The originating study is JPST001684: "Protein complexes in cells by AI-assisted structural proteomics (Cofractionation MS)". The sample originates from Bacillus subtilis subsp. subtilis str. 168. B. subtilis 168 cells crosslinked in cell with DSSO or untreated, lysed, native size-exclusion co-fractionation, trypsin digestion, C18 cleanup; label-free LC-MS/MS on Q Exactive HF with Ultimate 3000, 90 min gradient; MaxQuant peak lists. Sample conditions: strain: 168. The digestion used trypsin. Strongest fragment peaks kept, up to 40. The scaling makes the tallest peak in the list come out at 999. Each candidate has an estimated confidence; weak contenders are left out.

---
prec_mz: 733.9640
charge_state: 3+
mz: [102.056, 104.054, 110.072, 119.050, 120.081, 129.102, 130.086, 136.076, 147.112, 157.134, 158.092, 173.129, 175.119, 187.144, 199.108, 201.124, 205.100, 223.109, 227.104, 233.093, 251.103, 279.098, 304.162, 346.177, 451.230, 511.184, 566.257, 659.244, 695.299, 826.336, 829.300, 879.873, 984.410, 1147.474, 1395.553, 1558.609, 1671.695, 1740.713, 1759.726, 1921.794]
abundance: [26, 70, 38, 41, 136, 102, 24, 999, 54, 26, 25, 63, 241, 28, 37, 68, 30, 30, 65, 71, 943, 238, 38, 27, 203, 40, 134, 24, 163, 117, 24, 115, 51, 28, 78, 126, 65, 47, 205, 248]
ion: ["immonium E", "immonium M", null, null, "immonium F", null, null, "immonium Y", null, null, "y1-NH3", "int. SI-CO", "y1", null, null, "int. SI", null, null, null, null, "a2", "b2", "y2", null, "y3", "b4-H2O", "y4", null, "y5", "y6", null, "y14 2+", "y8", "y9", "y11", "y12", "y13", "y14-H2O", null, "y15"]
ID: DYYSIYPEYGTMEDFER + a sodium ion in place of a proton (+21.982 Da) (site open)
Confidence in the match: 0.90
Alternative assignments: none
Organism: Bacillus subtilis | Observed mass: 2198.870 Da